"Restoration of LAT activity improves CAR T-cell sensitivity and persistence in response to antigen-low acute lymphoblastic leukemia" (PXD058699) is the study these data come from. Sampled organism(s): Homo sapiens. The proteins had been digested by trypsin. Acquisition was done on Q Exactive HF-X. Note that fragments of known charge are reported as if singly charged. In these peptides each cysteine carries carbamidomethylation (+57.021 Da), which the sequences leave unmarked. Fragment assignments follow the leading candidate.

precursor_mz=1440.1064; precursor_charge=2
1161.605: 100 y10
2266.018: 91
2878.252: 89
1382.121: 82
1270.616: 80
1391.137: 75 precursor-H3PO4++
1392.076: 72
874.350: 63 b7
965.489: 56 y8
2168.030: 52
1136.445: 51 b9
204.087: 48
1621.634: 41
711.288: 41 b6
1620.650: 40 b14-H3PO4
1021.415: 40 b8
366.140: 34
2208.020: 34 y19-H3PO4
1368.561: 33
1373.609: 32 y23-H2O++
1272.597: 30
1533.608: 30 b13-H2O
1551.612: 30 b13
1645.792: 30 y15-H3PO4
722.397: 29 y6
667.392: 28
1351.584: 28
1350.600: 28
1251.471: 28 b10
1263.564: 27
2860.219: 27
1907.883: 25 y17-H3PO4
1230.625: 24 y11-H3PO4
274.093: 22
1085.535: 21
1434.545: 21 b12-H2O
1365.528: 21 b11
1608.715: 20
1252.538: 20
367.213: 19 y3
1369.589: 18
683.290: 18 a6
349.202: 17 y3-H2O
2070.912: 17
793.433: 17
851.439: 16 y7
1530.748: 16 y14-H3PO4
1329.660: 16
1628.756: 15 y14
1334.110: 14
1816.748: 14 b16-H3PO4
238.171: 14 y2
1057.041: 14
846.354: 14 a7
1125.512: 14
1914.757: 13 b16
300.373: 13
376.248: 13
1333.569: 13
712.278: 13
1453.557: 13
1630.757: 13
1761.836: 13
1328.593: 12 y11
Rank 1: DSGQWHYFDDNSVS(ph)PVNENQIESK(+4) (confidence 99%)
Chemical formula: C120H168[2H]4N33O48P
Error: -1.3 ppm
Share of listed intensity explained: 47%
Backbone bonds with an ion: 13 of 23
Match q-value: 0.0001
Protein: Ubiquitin carboxyl-terminal hydrolase 11 (USP11, P51784)
Position in protein: 897-920
Precursor neutral mass: 2878.198 Da
Residues the ladder does not order: D1-H6, S12-V13, P15-V16, N19-I21, S23-K24